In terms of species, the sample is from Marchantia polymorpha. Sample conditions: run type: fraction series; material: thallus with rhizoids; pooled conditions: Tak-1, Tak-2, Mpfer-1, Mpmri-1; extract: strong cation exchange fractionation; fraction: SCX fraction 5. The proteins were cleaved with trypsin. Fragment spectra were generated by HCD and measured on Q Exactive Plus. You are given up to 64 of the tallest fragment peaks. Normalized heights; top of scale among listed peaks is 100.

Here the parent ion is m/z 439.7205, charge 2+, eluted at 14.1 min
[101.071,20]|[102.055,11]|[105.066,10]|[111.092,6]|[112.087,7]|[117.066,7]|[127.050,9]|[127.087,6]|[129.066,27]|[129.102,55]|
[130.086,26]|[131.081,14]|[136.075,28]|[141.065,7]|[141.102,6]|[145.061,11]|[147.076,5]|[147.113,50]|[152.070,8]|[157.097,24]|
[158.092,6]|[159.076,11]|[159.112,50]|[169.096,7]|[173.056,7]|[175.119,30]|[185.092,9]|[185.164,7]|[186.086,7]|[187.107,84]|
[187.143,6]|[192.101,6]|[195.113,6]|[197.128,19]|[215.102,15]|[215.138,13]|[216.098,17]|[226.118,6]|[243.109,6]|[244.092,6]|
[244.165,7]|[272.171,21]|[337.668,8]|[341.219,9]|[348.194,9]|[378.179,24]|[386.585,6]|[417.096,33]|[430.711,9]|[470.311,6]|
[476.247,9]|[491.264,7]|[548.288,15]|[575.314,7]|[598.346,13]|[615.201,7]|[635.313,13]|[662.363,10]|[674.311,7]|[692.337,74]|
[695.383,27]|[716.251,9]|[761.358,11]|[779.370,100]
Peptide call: VSGSGLC[Carbamidomethyl]AK
Conf.: probable
Molecular formula: C35H63N11O13S
Calculated monoisotopic mass: 877.4328 Da
Mass error: -7.2 ppm
Matched intensity: 51%
Cleavages seen: 7 of 8
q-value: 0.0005
Protein: Ribosomal protein L13a (AXG93_406s1550, A0A176VC95)
Observed mass: 877.426 Da
Identified fragments:
| m/z | ion |
|---|---|
| 117.066 | int. SG-CO |
| 127.050 | int. SG-H2O |
| 129.102 | y1-H2O |
| 130.086 | y1-NH3 |
| 145.061 | int. SG |
| 147.113 | y1 |
| 159.112 | a2 |
| 169.096 | b2-H2O |
| 187.107 | b2 |
| 226.118 | b3-H2O |
| 337.668 | y7-H2O(2+) |
| 378.179 | y3 |
| 491.264 | y4 |
| 548.288 | y5 |
| 635.313 | y6 |
| 692.337 | y7 |
| 761.358 | y8-H2O |
| 779.370 | y8 |